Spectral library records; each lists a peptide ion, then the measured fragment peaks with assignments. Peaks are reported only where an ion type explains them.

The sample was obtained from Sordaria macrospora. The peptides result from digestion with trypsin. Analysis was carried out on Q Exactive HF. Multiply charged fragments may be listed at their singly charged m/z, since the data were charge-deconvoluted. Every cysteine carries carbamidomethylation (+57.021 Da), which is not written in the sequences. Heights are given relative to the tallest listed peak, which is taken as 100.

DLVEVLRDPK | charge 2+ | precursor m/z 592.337
84.082 25 immonium K-NH3
86.097 20 immonium L/I
88.040 2 a1
101.108 8 immonium K
129.103 27 y1-H2O
130.087 6 y1-NH3
147.113 22 y1
201.124 34 a2
226.156 23 y2-H2O
227.139 2 y2-NH3
229.119 29 b2
244.166 100 y2
328.186 4 b3
628.376 2 y5
727.445 5 y6
825.489 6 b7
940.510 49 b8
Estimated confidence: high